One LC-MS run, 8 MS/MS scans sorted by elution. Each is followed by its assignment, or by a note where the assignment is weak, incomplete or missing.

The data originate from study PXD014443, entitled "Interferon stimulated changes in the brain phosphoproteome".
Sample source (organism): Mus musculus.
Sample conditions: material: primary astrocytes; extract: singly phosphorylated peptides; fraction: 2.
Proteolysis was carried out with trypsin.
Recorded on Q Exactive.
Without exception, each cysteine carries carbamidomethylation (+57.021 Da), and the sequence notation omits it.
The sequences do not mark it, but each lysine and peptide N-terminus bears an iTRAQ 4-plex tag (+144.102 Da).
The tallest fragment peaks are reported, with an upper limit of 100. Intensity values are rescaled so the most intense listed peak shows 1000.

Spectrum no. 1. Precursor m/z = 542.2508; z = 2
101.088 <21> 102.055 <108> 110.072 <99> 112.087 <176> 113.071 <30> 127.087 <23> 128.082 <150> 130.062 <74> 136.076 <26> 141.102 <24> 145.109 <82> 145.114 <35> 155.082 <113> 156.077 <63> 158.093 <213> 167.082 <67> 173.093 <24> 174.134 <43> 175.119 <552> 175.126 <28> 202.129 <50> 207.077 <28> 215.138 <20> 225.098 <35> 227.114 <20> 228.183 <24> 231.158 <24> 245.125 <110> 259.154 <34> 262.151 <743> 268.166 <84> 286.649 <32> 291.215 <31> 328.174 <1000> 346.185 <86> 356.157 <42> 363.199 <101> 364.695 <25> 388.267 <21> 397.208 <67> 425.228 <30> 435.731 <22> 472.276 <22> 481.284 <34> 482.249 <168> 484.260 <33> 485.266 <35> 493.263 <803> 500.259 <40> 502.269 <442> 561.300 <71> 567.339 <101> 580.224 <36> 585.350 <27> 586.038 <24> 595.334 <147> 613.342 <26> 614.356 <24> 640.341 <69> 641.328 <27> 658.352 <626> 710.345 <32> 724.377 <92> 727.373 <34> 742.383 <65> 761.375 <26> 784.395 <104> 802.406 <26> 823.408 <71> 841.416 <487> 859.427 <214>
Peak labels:
- immonium E, 102.055
- immonium R-NH3, 112.087
- internal PG-CO, 127.087
- whole tag, 145.109
- internal PG, 155.082
- y1-NH3, 158.093
- a1, 174.134
- y1, 175.119
- b1, 202.129
- a2, 231.158
- y2-NH3, 245.125
- b2, 259.154
- y2, 262.151
- internal PGL, 268.166
- b3-H3PO4, 328.174
- internal PGLE, 397.208
- b4-H3PO4, 425.228
- b5-H3PO4, 482.249
- parent-H3PO4^2, 493.263
- y5, 561.300
- b5, 580.224
- b6-H3PO4, 595.334
- y6-H2O, 640.341
- y6-NH3, 641.328
- y6, 658.352
- b7-H3PO4, 724.377
- y7-H3PO4, 727.373
- y8-H3PO4, 784.395
ID: GGS[Phospho]PGLESR
Confidence in the match: 99%
Modified residues: phosphorylation on S3
Chemical formula: C38[13C]3H71N13[15N]O18P
Bonds covered: 7 of 8

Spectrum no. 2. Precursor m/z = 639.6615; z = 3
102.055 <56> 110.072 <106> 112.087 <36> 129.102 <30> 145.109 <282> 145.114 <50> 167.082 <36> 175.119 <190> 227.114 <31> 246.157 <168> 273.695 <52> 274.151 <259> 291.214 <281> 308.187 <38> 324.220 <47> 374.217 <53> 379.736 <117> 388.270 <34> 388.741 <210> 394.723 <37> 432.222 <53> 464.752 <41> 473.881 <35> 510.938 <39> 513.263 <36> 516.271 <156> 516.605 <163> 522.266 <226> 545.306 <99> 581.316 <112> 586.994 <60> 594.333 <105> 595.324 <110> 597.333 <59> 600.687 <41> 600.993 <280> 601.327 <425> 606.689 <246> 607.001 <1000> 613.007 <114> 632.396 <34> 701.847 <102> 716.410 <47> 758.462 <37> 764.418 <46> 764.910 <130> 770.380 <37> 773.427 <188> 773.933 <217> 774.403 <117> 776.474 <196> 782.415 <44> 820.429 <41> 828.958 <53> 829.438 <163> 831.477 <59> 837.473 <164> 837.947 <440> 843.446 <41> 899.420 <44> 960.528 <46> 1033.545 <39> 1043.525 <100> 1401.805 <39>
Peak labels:
- immonium E, 102.055
- immonium R-NH3, 112.087
- whole tag, 145.109
- a1, 246.157
- b1, 274.151
- y1, 291.214
- y4^2, 324.220
- y5-H2O^2, 379.736
- y5^2, 388.741
- b6^2, 394.723
- b3, 432.222
- b8-H3PO4^2, 464.752
- b9-H3PO4^2, 522.266
- b4, 545.306
- y9-H3PO4^2, 594.333
- parent-H3PO4^3, 607.001
- y5-H2O, 758.462
- y12-NH3^2, 770.380
- y13-H3PO4^2, 773.427
- y13-H3PO4^2 M+1, 773.933
- y5, 776.474
- y7-H3PO4, 960.528
- b9-H3PO4, 1043.525
ID: ESALSRAS[Phospho]DESLRK
Confidence in the match: 98%
Modified residues: phosphorylation on S8
Chemical formula: C70[13C]6H134N23[15N]2O30P
Bonds covered: 7 of 13

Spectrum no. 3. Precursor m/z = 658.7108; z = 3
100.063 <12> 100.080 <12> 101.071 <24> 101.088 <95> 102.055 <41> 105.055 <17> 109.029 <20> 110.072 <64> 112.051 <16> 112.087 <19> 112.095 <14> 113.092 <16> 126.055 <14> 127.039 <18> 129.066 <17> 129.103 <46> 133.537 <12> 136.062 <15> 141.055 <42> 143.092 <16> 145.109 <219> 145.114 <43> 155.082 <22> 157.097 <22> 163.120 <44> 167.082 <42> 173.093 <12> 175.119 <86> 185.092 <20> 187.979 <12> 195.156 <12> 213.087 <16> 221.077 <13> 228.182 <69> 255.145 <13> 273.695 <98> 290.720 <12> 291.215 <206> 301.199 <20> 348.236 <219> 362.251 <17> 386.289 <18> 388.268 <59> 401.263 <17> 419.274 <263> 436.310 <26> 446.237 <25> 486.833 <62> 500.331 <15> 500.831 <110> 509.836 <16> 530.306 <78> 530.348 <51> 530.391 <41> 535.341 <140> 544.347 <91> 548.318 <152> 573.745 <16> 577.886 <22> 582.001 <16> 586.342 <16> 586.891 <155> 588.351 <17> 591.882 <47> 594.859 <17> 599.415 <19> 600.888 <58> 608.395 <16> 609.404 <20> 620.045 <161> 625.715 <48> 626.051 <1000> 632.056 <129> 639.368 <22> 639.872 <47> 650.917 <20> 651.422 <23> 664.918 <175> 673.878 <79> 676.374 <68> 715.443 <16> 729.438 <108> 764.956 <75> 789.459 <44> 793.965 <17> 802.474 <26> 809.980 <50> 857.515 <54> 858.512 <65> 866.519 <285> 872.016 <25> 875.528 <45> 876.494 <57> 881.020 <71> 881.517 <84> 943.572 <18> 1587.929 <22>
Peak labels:
- immonium Q, 101.071
- immonium E, 102.055
- internal AG, 129.066
- whole tag, 145.109
- y1, 291.215
- y2, 348.236
- y3-H2O, 401.263
- y3, 419.274
- b4-H3PO4^2, 436.310
- b5-H3PO4^2, 500.831
- y4-H2O, 530.306
- b2, 530.391
- b6-H3PO4^2, 544.347
- y4, 548.318
- b3-H3PO4, 599.415
- b7-H3PO4^2, 600.888
- parent-H3PO4^3, 626.051
- y9^2, 639.368
- b8-H3PO4^2, 664.918
- y10-H3PO4^2, 673.878
- y5, 676.374
- b9-H3PO4^2, 729.438
- b10-H3PO4^2, 764.956
- y6, 789.459
- y11-H3PO4^2, 809.980
- y7, 876.494
ID: LKS[Phospho]KESLQEAGK
Confidence in the match: 99%
Modified residues: phosphorylation on S3
Chemical formula: C72[13C]12H149N20[15N]4O27P
Bonds covered: 9 of 11

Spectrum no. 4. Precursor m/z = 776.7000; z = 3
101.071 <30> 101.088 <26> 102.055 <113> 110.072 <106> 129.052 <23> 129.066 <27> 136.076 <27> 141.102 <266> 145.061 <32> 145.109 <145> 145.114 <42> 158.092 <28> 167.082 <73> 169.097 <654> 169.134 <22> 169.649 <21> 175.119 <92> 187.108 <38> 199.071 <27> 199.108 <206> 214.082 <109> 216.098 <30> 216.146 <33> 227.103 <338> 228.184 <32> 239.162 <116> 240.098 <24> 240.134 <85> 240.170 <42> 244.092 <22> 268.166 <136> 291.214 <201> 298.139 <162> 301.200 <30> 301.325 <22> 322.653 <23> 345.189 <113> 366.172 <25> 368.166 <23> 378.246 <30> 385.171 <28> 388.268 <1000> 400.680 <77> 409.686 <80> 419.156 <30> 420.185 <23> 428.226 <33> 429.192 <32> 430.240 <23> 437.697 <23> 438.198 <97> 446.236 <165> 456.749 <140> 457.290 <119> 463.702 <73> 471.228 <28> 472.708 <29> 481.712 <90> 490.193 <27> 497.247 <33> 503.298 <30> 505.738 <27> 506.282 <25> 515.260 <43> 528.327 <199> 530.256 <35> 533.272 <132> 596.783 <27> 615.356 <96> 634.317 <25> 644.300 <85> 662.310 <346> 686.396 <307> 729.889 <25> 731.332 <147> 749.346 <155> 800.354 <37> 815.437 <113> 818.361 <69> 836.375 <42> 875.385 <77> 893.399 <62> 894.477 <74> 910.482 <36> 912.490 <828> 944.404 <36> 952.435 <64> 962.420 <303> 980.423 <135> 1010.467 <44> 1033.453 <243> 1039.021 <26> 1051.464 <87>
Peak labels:
- immonium E, 102.055
- internal AP-CO, 141.102
- internal SG, 145.061
- whole tag, 145.109
- internal AP, 169.097
- internal PE-CO, 199.108
- internal GSA, 216.098
- b1, 216.146
- internal PE, 227.103
- internal APA, 240.134
- internal PAV, 268.166
- y1, 291.214
- internal PEA, 298.139
- b2, 345.189
- internal PEAS, 385.171
- y2, 388.268
- b3-H2O, 428.226
- b3, 446.236
- y8-H3PO4^2, 456.749
- y3-H3PO4, 457.290
- y8^2, 505.738
- y9-H3PO4^2, 506.282
- b4-H2O, 515.260
- y4-H3PO4, 528.327
- b4, 533.272
- y5-H3PO4, 615.356
- a5, 634.317
- b5-H2O, 644.300
- b5, 662.310
- y6-H3PO4, 686.396
- b6-H2O, 731.332
- b6, 749.346
- y7-H3PO4, 815.437
- b7-H2O, 818.361
- b7, 836.375
- b8-H2O, 875.385
- b8, 893.399
- y8-H3PO4, 912.490
- a9, 952.435
- b9-H2O, 962.420
- b9, 980.423
- y8, 1010.467
- b10-H2O, 1033.453
- b10, 1051.464
ID: AETSESSGSAPAVPEASAS[Phospho]PK
Confidence in the match: 98%
Modified residues: phosphorylation on S19
Chemical formula: C88[13C]6H155N24[15N]2O40P
Bonds covered: 13 of 20

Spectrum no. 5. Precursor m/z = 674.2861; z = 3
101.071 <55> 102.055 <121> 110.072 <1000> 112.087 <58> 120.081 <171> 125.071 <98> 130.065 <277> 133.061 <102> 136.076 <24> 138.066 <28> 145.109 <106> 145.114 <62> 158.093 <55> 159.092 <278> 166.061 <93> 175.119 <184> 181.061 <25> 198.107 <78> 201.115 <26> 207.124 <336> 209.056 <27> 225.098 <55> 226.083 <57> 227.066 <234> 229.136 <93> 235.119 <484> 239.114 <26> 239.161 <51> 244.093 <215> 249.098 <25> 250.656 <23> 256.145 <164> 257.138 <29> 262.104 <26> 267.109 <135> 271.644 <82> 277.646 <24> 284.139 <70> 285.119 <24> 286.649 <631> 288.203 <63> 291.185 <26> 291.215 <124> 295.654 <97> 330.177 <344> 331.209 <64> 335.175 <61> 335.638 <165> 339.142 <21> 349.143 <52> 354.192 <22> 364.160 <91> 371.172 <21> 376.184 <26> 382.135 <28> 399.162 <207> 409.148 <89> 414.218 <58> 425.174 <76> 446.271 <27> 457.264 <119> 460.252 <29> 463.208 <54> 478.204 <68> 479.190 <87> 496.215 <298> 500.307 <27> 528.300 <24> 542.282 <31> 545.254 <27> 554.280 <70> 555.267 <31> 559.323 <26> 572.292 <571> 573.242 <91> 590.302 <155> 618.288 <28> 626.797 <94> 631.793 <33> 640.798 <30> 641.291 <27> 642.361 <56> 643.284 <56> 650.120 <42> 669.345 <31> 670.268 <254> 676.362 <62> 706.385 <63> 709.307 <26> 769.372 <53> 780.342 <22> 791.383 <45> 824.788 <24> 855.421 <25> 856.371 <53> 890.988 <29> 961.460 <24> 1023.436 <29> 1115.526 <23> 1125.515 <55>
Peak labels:
- immonium E, 102.055
- immonium H, 110.072
- immonium R-NH3, 112.087
- immonium F, 120.081
- y1, 133.061
- whole tag, 145.109
- immonium W, 159.092
- internal PH-CO, 207.124
- internal SH, 225.098
- b3-H3PO4^2, 229.136
- internal PH, 235.119
- internal HE-CO, 239.114
- y2-H2O, 244.093
- internal HE-H2O, 249.098
- internal PW-CO, 256.145
- y2, 262.104
- internal HE, 267.109
- internal PW, 284.139
- b4-H3PO4^2, 286.649
- b5-H3PO4^2, 335.175
- b4^2, 335.638
- internal NSH, 339.142
- internal PHE, 364.160
- internal PWS, 371.172
- y3-NH3, 382.135
- y3, 399.162
- b3-H3PO4, 457.264
- y4-H2O, 478.204
- y4-NH3, 479.190
- y4, 496.215
- b4-H3PO4, 572.292
- b10-H3PO4^2, 640.798
- y5, 643.284
- b5-H3PO4, 669.345
- b4, 670.268
- internal PWSNSH, 709.307
- y6, 780.342
- b6-H3PO4, 855.421
ID: RSS[Phospho]DPWSNSHFPHEN
Confidence in the match: 65%
Other contenders: RS[Phospho]SDPWSNSHFPHEN (confidence 35%)
The fragments leave the site open.

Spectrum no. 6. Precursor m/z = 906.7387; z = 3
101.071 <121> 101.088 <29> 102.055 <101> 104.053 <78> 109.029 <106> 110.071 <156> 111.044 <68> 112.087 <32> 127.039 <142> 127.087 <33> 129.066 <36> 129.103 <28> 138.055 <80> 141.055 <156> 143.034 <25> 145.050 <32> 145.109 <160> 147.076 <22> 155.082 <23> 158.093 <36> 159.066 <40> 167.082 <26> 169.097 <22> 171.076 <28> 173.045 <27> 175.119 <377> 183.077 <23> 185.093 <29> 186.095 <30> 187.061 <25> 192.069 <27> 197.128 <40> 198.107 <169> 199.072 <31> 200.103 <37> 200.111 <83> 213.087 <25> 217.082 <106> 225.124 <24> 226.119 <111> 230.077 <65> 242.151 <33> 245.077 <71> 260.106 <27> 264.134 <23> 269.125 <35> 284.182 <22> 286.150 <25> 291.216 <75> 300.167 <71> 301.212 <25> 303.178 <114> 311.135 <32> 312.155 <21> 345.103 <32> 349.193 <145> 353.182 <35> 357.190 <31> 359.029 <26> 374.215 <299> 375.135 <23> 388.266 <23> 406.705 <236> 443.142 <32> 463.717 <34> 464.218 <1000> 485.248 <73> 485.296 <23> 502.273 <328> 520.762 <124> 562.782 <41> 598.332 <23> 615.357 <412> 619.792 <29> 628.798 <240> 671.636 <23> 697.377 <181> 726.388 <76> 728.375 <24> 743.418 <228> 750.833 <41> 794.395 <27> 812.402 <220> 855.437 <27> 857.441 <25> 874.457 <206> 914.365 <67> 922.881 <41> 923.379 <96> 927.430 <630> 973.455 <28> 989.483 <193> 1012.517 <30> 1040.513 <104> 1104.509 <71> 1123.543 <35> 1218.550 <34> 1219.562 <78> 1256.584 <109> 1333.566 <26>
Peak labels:
- immonium Q, 101.071
- immonium E, 102.055
- immonium M, 104.053
- immonium R-NH3, 112.087
- whole tag, 145.109
- y1-NH3, 158.093
- internal PS-H2O, 167.082
- y1, 175.119
- internal PS, 185.093
- internal TD-H2O, 199.072
- internal QA, 200.103
- internal PD, 213.087
- internal TD, 217.082
- internal DN, 230.077
- internal QL, 242.151
- internal DE, 245.077
- internal MQ, 260.106
- y2-NH3, 286.150
- b1, 301.212
- y2, 303.178
- internal DND, 345.103
- b5^2, 349.193
- y3-NH3, 357.190
- y3, 374.215
- internal DMQ, 375.135
- b6^2, 406.705
- internal PDDD, 443.142
- b7^2, 464.218
- y4-NH3, 485.248
- b3, 485.296
- y4, 502.273
- b8^2, 520.762
- y5-NH3, 598.332
- y5, 615.357
- b10-H2O^2, 619.792
- b10^2, 628.798
- b5, 697.377
- y6-NH3, 726.388
- y6, 743.418
- b12^2, 750.833
- b6-H2O, 794.395
- b6, 812.402
- y7, 874.457
- b15-NH3^2, 914.365
- b15^2, 922.881
- b7, 927.430
- y8, 989.483
- a8, 1012.517
- b8, 1040.513
- y9, 1104.509
- b9-H2O, 1123.543
- y10, 1218.550
- b10, 1256.584
ID: RPSPDDDLTDEDNDDMQLQAQR
Confidence in the match: 99%
Modified residues: only the fixed ones
Chemical formula: C105[13C]3H172N33[15N]O46S
Bonds covered: 17 of 21

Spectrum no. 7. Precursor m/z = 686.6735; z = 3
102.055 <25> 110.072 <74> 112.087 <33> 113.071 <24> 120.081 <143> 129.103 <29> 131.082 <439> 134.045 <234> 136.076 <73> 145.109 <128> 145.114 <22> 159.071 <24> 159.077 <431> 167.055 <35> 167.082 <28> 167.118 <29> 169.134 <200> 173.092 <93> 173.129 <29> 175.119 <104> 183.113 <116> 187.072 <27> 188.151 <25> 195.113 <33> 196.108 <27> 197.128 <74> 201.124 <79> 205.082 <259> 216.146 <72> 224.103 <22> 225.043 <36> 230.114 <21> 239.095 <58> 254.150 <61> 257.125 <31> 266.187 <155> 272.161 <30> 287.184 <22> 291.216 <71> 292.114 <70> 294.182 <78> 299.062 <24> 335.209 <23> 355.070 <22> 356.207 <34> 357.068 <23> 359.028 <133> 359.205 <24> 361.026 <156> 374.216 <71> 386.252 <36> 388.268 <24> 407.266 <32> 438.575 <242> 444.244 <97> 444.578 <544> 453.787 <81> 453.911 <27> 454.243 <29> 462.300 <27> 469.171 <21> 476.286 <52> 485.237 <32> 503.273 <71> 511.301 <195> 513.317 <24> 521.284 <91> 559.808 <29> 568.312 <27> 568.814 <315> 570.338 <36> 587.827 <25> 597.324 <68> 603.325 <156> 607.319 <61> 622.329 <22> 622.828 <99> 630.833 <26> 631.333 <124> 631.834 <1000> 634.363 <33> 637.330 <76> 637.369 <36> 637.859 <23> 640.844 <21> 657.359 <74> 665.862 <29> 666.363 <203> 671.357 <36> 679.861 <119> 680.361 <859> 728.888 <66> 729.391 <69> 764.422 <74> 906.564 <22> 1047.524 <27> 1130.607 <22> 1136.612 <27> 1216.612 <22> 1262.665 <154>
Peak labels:
- immonium F, 120.081
- internal AS-CO, 131.082
- y1, 134.045
- whole tag, 145.109
- internal AS, 159.077
- internal PP-CO, 167.118
- internal PV-CO, 169.134
- internal LS-CO, 173.129
- internal LS-H2O, 183.113
- y2-H2O, 187.072
- a1, 188.151
- internal PP, 195.113
- internal PV, 197.128
- internal LS, 201.124
- y2, 205.082
- b1, 216.146
- internal LSA-H2O, 254.150
- internal LSA, 272.161
- b2, 287.184
- y3, 292.114
- internal PPV, 294.182
- b3-H2O, 356.207
- b3, 374.216
- internal PPVL, 407.266
- b6^2, 453.787
- b4-H2O, 503.273
- b7^2, 511.301
- b4, 521.284
- b8-H2O^2, 559.808
- b8^2, 568.814
- b9^2, 597.324
- b10-H3PO4^2, 631.834
- b5, 634.363
- y7-H2O, 680.361
- b12-H3PO4^2, 728.888
- b12-H3PO4^2 M+1, 729.391
- b6, 906.564
- b8, 1136.612
- b10-H3PO4, 1262.665
ID: AASFLKDDGS[Phospho]PPVLSAD
Confidence in the match: 99%
Modified residues: phosphorylation on S10
Chemical formula: C82[13C]6H141N20[15N]2O32P
Bonds covered: 12 of 16

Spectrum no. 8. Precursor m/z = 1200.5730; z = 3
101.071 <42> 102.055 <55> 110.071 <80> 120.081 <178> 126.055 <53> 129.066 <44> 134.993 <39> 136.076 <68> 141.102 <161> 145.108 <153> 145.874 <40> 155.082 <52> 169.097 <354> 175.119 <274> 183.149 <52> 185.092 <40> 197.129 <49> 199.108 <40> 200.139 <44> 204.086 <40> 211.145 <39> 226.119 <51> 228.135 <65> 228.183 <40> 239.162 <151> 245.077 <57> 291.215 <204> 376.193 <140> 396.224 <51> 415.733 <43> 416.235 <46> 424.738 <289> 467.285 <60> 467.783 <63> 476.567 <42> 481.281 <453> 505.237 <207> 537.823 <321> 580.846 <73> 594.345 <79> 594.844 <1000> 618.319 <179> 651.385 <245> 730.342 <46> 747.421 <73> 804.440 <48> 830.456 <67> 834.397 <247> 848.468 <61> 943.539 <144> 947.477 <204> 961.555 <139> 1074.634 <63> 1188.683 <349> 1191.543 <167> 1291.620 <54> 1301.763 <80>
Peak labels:
- immonium Q, 101.071
- immonium E, 102.055
- internal PA-CO, 141.102
- whole tag, 145.108
- internal PA, 169.097
- y1, 175.119
- internal IP-CO, 183.149
- internal IN-CO, 200.139
- internal IP, 211.145
- internal IN, 228.135
- internal ED, 245.077
- y3, 376.193
- internal NIPA, 396.224
- b5-H2O^2, 415.733
- b5-H2O^2 M+1, 416.235
- b5^2, 424.738
- b6^2, 481.281
- y4, 505.237
- b7^2, 537.823
- b8^2, 594.844
- y5, 618.319
- b9^2, 651.385
- y6-NH3, 730.342
- b4, 747.421
- b5-H2O, 830.456
- y7, 834.397
- b5, 848.468
- b6-H2O, 943.539
- y8, 947.477
- b6, 961.555
- b7, 1074.634
- b8, 1188.683
- y10, 1191.543
- b9, 1301.763
ID: DSKQTLINIPALNDSDS[Phospho]EVEDISEIESNR
Confidence in the match: 50%
Other contenders: DSKQTLINIPALNDS[Phospho]DSEVEDISEIESNR (confidence 40%)
The fragments leave the site open.